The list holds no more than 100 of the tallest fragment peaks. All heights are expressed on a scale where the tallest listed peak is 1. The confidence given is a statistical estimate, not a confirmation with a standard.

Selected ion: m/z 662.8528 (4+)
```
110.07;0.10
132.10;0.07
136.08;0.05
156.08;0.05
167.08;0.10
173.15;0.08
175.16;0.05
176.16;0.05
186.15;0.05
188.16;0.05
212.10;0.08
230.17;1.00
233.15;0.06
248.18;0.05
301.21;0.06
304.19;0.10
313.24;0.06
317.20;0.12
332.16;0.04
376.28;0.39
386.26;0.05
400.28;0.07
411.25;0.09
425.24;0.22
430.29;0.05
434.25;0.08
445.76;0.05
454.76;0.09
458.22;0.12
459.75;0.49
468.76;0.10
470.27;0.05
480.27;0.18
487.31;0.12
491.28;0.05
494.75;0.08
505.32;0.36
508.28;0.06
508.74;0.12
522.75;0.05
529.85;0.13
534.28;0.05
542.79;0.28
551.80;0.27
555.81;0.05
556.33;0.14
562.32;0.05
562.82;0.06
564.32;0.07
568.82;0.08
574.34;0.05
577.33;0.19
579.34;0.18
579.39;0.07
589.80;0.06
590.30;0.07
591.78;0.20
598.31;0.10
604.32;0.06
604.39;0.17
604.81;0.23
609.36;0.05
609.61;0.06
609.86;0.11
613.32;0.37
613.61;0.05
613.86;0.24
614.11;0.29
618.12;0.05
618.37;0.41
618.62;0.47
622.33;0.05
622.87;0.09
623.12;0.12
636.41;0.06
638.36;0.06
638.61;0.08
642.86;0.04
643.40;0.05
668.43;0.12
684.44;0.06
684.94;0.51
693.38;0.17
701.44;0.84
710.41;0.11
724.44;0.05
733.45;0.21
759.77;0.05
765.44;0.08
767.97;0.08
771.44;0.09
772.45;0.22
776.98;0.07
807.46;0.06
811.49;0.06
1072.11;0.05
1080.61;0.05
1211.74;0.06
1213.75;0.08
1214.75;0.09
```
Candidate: (+229.16)-SYVNRS(+79.97)PS(+79.97)PNVK(+229.16)PVEK(+229.16) (high, 99%)
Modifications: a TMT 6/10/11-plex tag on the N-terminus, phosphorylation on S6, phosphorylation on S8, a TMT 6/10/11-plex tag on K12 and a TMT 6/10/11-plex tag on K16
Share of listed intensity explained: 43%
Protein's organism: Mus musculus
Neutral mass: 2647.382 Da
Order taken from the database: P7-S8
Annotated peaks: 230.17 whole tag; 701.44 y4; 684.94 y8++; 459.75 b6-H3PO4++; 376.28 y1; 505.32 y2; 425.24 b5++; 591.78 b8-H3PO4++; 579.34 b3; 480.27 b2; 604.39 y3; 693.38 b4; 529.85 y5++; 487.31 y2-H2O; 668.43 internal PNVK(+229.16); 508.74 b6++; 317.20 b1; 638.61 parent-H3PO4++++ isotope; 767.97 y10-H3PO4++; 579.39 y6++; 638.36 parent-H3PO4++++; 508.28 b7-H3PO4++; 636.41 y7++; 136.08 Imm-Y

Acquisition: The sample was obtained from Mus musculus. Islet proteins digested, TMT labeled, sequential TiO2 enrichment of phosphopeptides and formerly sialylated N-linked glycopeptides; LC-MS/MS on Orbitrap Fusion Lumos and Q Exactive HF. Sample details: strain: C57BL/6J; material: pancreatic islets.